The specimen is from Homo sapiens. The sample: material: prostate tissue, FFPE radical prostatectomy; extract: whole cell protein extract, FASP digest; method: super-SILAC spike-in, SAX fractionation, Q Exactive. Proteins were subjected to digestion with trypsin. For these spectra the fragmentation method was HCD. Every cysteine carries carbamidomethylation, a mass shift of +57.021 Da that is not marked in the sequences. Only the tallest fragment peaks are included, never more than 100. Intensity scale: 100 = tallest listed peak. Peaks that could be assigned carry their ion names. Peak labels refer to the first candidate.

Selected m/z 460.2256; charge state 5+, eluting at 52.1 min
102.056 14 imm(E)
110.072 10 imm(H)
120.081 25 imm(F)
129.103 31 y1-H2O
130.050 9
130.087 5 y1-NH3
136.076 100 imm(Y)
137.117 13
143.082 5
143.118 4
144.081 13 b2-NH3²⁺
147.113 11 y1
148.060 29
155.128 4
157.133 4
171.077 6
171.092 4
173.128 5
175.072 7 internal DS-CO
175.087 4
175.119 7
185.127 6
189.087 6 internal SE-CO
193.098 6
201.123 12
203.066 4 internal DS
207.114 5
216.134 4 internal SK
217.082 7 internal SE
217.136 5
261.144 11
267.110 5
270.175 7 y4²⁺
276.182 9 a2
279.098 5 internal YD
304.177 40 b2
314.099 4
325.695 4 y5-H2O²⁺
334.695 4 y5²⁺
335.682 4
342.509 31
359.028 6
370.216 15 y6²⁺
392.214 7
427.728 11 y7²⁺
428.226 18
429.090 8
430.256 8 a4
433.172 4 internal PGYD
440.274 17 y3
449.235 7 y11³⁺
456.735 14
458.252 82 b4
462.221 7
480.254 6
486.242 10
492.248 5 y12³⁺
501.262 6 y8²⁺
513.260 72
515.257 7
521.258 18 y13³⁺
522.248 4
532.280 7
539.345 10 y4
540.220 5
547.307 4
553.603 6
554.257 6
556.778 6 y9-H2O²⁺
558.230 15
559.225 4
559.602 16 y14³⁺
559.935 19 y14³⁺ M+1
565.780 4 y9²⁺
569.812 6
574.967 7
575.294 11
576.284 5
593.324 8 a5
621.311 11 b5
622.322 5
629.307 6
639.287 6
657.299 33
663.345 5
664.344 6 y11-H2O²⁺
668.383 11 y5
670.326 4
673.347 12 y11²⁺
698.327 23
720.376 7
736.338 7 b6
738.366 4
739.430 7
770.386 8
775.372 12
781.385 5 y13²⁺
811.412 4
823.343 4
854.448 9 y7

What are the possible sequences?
{"RFPGYDSESKEFN[+0.9840]AEVHRK": "99%"}

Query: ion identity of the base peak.
m/z 136.076, ion imm(Y), the immonium ion of tyrosine.

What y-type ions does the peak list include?
y1, y3, y4, y5, y6, y7, y8, y9, y11, y12, y13 and y14.